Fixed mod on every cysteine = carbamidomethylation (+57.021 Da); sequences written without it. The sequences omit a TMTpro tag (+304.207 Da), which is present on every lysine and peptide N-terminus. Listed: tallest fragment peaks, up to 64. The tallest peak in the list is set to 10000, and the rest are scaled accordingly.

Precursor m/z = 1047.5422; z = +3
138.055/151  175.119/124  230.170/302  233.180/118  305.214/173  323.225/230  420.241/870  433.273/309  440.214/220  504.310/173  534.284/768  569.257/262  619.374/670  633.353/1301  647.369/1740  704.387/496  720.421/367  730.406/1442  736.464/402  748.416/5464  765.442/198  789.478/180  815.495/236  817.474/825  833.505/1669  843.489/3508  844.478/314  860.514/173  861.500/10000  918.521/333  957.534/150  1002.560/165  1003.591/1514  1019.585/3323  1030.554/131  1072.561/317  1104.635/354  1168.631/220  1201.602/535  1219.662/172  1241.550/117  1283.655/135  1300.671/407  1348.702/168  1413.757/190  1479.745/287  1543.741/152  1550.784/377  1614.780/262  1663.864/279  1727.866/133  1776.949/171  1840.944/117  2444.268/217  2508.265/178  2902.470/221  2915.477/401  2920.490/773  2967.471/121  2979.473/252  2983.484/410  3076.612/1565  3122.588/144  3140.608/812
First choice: QAEPLNDEVLLAMEDM[+15.9949]GLDKER
How sure: 99%
PTMs: oxidation on M16 | Elemental formula: C121[13C]14H224N30[15N]4O46S2 | Theoretical neutral mass: 3139.6026 Da | Intensity explained: 32% | Species: Rattus norvegicus
Interpreted peaks: 175.119 -> y1 +R | 736.464 -> y3 +KE | 1168.631 -> y7 | 1283.655 -> y8 +D | 1543.741 -> y10 +ME | 1614.780 -> y11 +A | 1727.866 -> y12 +L | 1840.944 -> y13 +L | 2508.265 -> y19 | 433.273 -> b1 +Q | 504.310 -> b2 +A | 633.353 -> b3 +E | 730.406 -> b4 +P | 843.489 -> b5 +L | 957.534 -> b6 +N | 1072.561 -> b7 +D | 1201.602 -> b8 +E | 1300.671 -> b9 +V | 1413.757 -> b10 +L | 1003.591 -> y6-H2O | 1104.635 -> y7-CH4SO | 1219.662 -> y8-CH4SO | 1348.702 -> y9-CH4SO | 1479.745 -> y10-CH4SO | 1550.784 -> y11-CH4SO | 1663.864 -> y12-CH4SO | 1776.949 -> y13-CH4SO | 2444.268 -> y19-CH4SO | 815.495 -> a5 | 3140.608 -> p | 440.214 -> internal PLND | 569.257 -> internal PLNDE | 305.214 -> tag ion

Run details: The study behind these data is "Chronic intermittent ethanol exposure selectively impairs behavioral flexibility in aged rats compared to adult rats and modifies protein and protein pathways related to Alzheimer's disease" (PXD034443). Source species: Rattus norvegicus. Sample details: material: hippocampus; time: young adult (8 weeks old at start); tmt mix: ethanol gavage and water gavage rats; fraction: 12. Cleavage enzyme: trypsin. MS instrument: Q Exactive HF.